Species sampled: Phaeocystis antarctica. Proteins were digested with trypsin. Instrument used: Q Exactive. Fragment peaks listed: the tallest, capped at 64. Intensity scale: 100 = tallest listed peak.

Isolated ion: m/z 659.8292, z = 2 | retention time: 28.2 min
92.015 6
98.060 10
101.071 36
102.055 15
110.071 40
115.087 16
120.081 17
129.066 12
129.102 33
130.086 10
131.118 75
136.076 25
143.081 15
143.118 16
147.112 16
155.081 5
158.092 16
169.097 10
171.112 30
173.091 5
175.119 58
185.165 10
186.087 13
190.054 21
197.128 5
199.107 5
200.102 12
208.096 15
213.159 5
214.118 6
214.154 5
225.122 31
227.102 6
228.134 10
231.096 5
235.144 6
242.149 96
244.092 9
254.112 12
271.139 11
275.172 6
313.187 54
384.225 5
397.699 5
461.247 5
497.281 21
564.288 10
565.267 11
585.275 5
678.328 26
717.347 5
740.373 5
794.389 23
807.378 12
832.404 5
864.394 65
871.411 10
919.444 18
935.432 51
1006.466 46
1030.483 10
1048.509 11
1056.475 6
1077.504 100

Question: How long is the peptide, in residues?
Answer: The peptide has 13 residues.

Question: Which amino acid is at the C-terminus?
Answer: That is arginine (R).

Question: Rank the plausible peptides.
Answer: LQAAAGENGNAFR
Match probability: 99%

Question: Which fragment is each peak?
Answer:
1077.504: y11
242.149: b2
864.394: y8
175.119: y1
313.187: b3
935.432: y9
1006.466: y10
101.071: imm. Q
225.122: b2-NH3
678.328: y6
120.081: imm. F
158.092: y1-NH3
115.087: internal AA-CO
143.081: internal AA
102.055: imm. E
186.087: internal NA
200.102: internal QA
129.066: internal AG
807.378: y7
271.139: internal QAA
564.288: y5
244.092: internal EN
214.118: internal AAA
214.154: a2
384.225: b4

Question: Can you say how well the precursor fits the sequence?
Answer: Theoretical m/z = 659.8286, thus error = +1.0 ppm.

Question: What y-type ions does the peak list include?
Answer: y1, y5, y6, y7, y8, y9, y10 and y11.